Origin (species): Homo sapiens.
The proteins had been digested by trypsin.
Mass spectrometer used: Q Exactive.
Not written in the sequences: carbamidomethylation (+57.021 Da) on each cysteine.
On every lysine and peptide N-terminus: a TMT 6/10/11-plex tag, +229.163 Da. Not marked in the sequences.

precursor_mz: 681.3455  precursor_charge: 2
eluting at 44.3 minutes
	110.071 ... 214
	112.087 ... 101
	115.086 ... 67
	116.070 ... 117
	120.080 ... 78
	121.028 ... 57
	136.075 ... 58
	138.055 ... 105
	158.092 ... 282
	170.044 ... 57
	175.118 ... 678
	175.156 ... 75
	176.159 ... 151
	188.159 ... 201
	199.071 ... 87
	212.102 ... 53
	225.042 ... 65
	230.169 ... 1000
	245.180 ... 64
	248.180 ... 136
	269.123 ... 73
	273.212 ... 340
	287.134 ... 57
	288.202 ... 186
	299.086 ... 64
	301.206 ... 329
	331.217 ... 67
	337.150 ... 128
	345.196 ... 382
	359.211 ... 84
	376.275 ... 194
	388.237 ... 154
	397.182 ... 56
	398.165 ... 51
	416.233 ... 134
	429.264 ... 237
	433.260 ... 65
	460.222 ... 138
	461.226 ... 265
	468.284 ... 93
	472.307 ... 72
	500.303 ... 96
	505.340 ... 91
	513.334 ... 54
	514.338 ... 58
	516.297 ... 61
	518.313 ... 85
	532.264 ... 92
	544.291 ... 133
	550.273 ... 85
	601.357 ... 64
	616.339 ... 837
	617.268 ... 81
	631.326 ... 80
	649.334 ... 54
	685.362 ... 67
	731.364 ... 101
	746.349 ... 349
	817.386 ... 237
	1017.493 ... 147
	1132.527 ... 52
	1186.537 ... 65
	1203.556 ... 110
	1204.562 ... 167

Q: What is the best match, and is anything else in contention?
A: {"N(deam)AQSN(deam)ALQER": "confident"}

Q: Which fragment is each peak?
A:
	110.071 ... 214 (n/a)
	112.087 ... 101 (immonium R-NH3)
	115.086 ... 67 (n/a)
	116.070 ... 117 (n/a)
	120.080 ... 78 (n/a)
	121.028 ... 57 (n/a)
	136.075 ... 58 (n/a)
	138.055 ... 105 (n/a)
	158.092 ... 282 (y1-NH3)
	170.044 ... 57 (n/a)
	175.118 ... 678 (y1)
	175.156 ... 75 (n/a)
	176.159 ... 151 (n/a)
	188.159 ... 201 (n/a)
	199.071 ... 87 (n/a)
	212.102 ... 53 (n/a)
	225.042 ... 65 (n/a)
	230.169 ... 1000 (tag ion)
	245.180 ... 64 (n/a)
	248.180 ... 136 (n/a)
	269.123 ... 73 (n/a)
	273.212 ... 340 (n/a)
	287.134 ... 57 (y2-NH3)
	288.202 ... 186 (n/a)
	299.086 ... 64 (n/a)
	301.206 ... 329 (n/a)
	331.217 ... 67 (n/a)
	337.150 ... 128 (n/a)
	345.196 ... 382 (b1)
	359.211 ... 84 (n/a)
	376.275 ... 194 (n/a)
	388.237 ... 154 (a2)
	397.182 ... 56 (n/a)
	398.165 ... 51 (n/a)
	416.233 ... 134 (b2)
	429.264 ... 237 (n/a)
	433.260 ... 65 (n/a)
	460.222 ... 138 (n/a)
	461.226 ... 265 (n/a)
	468.284 ... 93 (n/a)
	472.307 ... 72 (n/a)
	500.303 ... 96 (n/a)
	505.340 ... 91 (n/a)
	513.334 ... 54 (n/a)
	514.338 ... 58 (n/a)
	516.297 ... 61 (a3)
	518.313 ... 85 (n/a)
	532.264 ... 92 (n/a)
	544.291 ... 133 (b3)
	550.273 ... 85 (n/a)
	601.357 ... 64 (n/a)
	616.339 ... 837 (y5)
	617.268 ... 81 (n/a)
	631.326 ... 80 (b4)
	649.334 ... 54 (n/a)
	685.362 ... 67 (n/a)
	731.364 ... 101 (y6)
	746.349 ... 349 (b5)
	817.386 ... 237 (b6)
	1017.493 ... 147 (y9)
	1132.527 ... 52 (n/a)
	1186.537 ... 65 (n/a)
	1203.556 ... 110 (n/a)
	1204.562 ... 167 (n/a)

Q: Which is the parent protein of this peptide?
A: Cation-independent mannose-6-phosphate receptor (IGF2R, P11717), residues 2437 to 2446.

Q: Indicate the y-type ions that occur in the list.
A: y1, y5, y6 and y9.